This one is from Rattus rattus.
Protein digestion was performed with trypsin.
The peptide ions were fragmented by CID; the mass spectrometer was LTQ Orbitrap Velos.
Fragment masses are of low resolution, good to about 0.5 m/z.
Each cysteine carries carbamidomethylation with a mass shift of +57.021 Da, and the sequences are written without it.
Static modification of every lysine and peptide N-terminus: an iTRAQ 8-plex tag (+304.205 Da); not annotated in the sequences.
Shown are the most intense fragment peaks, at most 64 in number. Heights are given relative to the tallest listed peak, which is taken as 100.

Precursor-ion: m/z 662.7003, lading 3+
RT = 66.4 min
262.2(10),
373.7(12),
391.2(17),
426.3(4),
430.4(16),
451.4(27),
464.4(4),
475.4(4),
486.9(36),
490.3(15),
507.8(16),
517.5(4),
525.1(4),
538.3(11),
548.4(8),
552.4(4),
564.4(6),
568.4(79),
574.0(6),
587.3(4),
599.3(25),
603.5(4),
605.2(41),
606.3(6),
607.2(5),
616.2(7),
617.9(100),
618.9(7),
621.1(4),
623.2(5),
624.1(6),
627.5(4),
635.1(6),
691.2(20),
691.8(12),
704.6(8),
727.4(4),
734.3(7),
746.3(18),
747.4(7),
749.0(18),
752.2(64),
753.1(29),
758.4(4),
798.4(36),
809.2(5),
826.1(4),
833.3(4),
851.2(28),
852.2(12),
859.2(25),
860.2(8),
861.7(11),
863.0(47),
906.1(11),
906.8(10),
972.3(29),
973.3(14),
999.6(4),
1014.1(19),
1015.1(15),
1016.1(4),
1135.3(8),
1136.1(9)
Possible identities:
  NVEVLIYVFDVESR: 99%
Calculated mass: 1985.0776 Da
Mass error: +0.7 ppm
Share of listed intensity explained: 74%
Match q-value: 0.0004
Measured neutral mass: 1985.079 Da
Residues the ladder does not order: N1-V4
Assignments:
m/z 262.2: y2
m/z 391.2: y3 or a1
m/z 426.3: y7(2+)
m/z 486.9: b6(2+)
m/z 490.3: y4 or a2
m/z 507.8: y8(2+)
m/z 564.4: y9(2+)
m/z 568.4: b7(2+)
m/z 605.2: y5
m/z 606.3: y5 iso1
m/z 617.9: b8(2+)
m/z 691.2: b9(2+)
m/z 734.3: y6-18
m/z 746.3: b4
m/z 747.4: b4 iso1
m/z 749.0: b10(2+)
m/z 752.2: y6
m/z 753.1: y6 iso1
m/z 798.4: b11(2+)
m/z 833.3: y7-18
m/z 851.2: y7
m/z 852.2: y7 iso1
m/z 859.2: b5
m/z 860.2: b5 iso1
m/z 863.0: b12(2+)
m/z 906.8: b13(2+)
m/z 972.3: b6
m/z 973.3: b6 iso1
m/z 1014.1: y8
m/z 1015.1: y8 iso1